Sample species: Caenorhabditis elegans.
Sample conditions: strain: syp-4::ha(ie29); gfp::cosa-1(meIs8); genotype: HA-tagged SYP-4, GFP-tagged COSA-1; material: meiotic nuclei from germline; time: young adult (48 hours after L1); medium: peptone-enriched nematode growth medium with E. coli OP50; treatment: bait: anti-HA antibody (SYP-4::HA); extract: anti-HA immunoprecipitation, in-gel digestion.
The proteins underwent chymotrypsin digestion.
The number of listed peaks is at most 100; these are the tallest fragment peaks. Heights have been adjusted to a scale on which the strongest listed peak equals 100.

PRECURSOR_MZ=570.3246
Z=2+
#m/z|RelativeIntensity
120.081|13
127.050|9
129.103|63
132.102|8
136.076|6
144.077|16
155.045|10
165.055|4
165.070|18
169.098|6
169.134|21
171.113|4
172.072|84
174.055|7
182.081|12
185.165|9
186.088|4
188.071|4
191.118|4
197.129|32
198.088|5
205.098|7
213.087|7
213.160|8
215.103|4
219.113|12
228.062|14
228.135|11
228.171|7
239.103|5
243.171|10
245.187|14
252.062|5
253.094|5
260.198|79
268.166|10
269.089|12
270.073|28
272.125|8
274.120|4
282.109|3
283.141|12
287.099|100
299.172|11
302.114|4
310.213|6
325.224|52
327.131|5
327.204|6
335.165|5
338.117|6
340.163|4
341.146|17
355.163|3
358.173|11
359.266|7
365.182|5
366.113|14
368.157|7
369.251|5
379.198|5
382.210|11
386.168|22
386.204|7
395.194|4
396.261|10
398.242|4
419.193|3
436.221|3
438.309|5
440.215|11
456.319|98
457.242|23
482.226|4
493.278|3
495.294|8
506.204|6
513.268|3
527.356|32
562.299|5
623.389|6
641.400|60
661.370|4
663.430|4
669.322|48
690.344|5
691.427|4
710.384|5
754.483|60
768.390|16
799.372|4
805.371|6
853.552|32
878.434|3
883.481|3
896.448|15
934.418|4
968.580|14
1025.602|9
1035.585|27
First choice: NGDVINAPVKL (99%)
PTMs: none; Chemical formula: C50H86N14O16; Monoisotopic mass: 1138.6346 Da; Error: +0.0 ppm; Peptide ends: one end was not made by the enzyme; Order taken from the database: none
Assigned peaks: 132.10 -> y1 | 260.20 -> y2 | 359.27 -> y3 | 456.32 -> y4 | 527.36 -> y5 | 641.40 -> y6 | 754.48 -> y7 | 853.55 -> y8 | 968.58 -> y9 | 1025.60 -> y10 | 172.07 -> b2 | 287.10 -> b3 | 386.17 -> b4 | 243.17 -> y2-NH3 | 438.31 -> y4-H2O | 155.05 -> b2-NH3 | 269.09 -> b3-H2O | 270.07 -> b3-NH3 | 368.16 -> b4-H2O | 482.23 -> b5-NH3 | 144.08 -> a2 | 358.17 -> a4 | 169.10 -> internal-AP | 169.13 -> internal-PV-CO | 185.17 -> internal-VI-CO | 186.09 -> internal-NA | 197.13 -> internal-PV | 213.16 -> internal-VI | 215.10 -> internal-DV | 228.14 -> internal-IN | 228.17 -> internal-VK | 268.17 -> internal-APV | 272.13 -> internal-GDV | 283.14 -> internal-NAP | 299.17 -> internal-INA | 325.22 -> internal-PVK | 327.20 -> internal-VIN | 382.21 -> internal-NAPV | 396.26 -> internal-APVK | 398.24 -> internal-VINA